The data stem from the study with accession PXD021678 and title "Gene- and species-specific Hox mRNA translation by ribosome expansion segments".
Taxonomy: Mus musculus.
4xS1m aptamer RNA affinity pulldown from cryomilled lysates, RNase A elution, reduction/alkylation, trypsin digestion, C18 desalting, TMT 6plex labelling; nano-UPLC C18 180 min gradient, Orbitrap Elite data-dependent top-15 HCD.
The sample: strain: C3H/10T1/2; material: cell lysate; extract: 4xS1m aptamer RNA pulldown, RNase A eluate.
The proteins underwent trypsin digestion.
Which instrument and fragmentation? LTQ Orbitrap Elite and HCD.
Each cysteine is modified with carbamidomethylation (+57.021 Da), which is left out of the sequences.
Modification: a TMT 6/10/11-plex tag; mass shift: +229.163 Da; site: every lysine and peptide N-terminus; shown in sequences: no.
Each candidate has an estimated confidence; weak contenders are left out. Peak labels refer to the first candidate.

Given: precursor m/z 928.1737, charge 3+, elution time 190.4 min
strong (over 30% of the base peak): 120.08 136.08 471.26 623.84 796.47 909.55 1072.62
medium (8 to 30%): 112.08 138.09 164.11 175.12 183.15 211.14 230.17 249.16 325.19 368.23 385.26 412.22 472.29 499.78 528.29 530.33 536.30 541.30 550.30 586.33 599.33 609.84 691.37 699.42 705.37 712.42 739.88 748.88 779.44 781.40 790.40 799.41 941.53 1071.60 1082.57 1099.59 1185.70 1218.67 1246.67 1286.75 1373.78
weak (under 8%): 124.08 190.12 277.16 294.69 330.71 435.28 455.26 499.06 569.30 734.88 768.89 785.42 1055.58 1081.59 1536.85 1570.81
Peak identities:
immonium F	120.08
immonium Y	136.08
y1	175.12
int(LP-CO)	183.15
int(LP)	211.14
intact tag	230.17
int(LY-CO)	249.16
int(LY)	277.16
int(PIN)	325.19
y3-NH3	368.23
y3	385.26
y4-NH3	455.26
b6(2+)	471.26
y4	472.29
b7(2+)	499.78
b8-H2O(2+)	541.30
b8(2+)	550.30
y5-NH3	569.30
y5	586.33
b9(2+)	623.84
y6	699.42
b10(2+)	705.37
b4-NH3	712.42
b11-H2O(2+)	739.88
b11(2+)	748.88
y7-NH3	779.44
b12-H2O(2+)	790.40
y7	796.47
b12(2+)	799.41
y8	909.55
b6	941.53
y9-NH3	1055.58
a8	1071.60
y9	1072.62
b8-H2O	1081.59
b8-NH3	1082.57
b8	1099.59
y10	1185.70
a9	1218.67
b9	1246.67
y11	1286.75
y12	1373.78
y13	1536.85
Possible identities: {"TRELPDGTFYSTLYLPINSPLR": 0.99}
Mass error: +3.2 ppm
Bond coverage: 15 of 21
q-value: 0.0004
From protein: Endoribonuclease Dicer (Dicer1, Q8R418)
Location: 655-676
Observed mass: 2781.499 Da
Residues whose order the peaks leave open: T1-D6, P20-L21